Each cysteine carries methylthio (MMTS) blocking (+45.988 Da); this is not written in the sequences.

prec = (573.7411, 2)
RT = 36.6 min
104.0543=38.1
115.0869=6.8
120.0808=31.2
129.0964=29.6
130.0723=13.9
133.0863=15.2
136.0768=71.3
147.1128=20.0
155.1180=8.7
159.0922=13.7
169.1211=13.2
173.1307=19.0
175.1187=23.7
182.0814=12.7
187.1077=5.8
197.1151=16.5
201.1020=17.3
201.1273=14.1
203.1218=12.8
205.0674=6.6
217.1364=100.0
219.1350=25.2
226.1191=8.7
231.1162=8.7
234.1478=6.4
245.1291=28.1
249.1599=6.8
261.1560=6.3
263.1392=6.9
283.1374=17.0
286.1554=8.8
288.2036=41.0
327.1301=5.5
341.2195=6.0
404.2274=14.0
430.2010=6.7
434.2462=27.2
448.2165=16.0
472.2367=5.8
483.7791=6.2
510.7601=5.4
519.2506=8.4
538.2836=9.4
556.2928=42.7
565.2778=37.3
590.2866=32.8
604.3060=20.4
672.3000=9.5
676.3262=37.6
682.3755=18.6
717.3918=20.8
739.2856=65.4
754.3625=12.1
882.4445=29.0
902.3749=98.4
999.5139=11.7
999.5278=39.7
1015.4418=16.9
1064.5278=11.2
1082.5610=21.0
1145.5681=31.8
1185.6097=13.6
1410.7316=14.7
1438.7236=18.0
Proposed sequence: MLYCGETQR (secure)
Modified residues: only the fixed ones; Chemical formula: C46H75N13O15S3; Monoisotopic mass: 1145.4668 Da; Matched intensity: 29%; Bond coverage: 6 of 8; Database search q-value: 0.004; Observed mass: 1145.468 Da; Residues the ladder does not order: G5-E6, T7-Q8
Matched peaks:
104.0543=38.1 <imm(M)>
115.0869=6.8 <unknown>
120.0808=31.2 <unknown>
129.0964=29.6 <unknown>
130.0723=13.9 <unknown>
133.0863=15.2 <unknown>
136.0768=71.3 <imm(Y)>
147.1128=20.0 <unknown>
155.1180=8.7 <unknown>
159.0922=13.7 <unknown>
169.1211=13.2 <unknown>
173.1307=19.0 <unknown>
175.1187=23.7 <y1>
182.0814=12.7 <unknown>
187.1077=5.8 <unknown>
197.1151=16.5 <unknown>
201.1020=17.3 <unknown>
201.1273=14.1 <unknown>
203.1218=12.8 <unknown>
205.0674=6.6 <unknown>
217.1364=100.0 <a2>
219.1350=25.2 <unknown>
226.1191=8.7 <unknown>
231.1162=8.7 <unknown>
234.1478=6.4 <unknown>
245.1291=28.1 <b2>
249.1599=6.8 <unknown>
261.1560=6.3 <unknown>
263.1392=6.9 <unknown>
283.1374=17.0 <unknown>
286.1554=8.8 <y2-NH3>
288.2036=41.0 <unknown>
327.1301=5.5 <unknown>
341.2195=6.0 <unknown>
404.2274=14.0 <y3>
430.2010=6.7 <unknown>
434.2462=27.2 <unknown>
448.2165=16.0 <unknown>
472.2367=5.8 <unknown>
483.7791=6.2 <unknown>
510.7601=5.4 <unknown>
519.2506=8.4 <unknown>
538.2836=9.4 <unknown>
556.2928=42.7 <unknown>
565.2778=37.3 <unknown>
590.2866=32.8 <y5>
604.3060=20.4 <unknown>
672.3000=9.5 <unknown>
676.3262=37.6 <unknown>
682.3755=18.6 <unknown>
717.3918=20.8 <unknown>
739.2856=65.4 <y6>
754.3625=12.1 <unknown>
882.4445=29.0 <unknown>
902.3749=98.4 <unknown>
999.5139=11.7 <unknown>
999.5278=39.7 <unknown>
1015.4418=16.9 <y8>
1064.5278=11.2 <unknown>
1082.5610=21.0 <unknown>
1145.5681=31.8 <unknown>
1185.6097=13.6 <unknown>
1410.7316=14.7 <unknown>
1438.7236=18.0 <unknown>

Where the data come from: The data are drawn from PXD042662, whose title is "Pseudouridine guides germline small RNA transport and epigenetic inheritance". Sample species: Arabidopsis thaliana. Sample details: extract: anti-GFP immunoprecipitation. Protease used: trypsin. Instrument for these spectra: Orbitrap Exploris 480.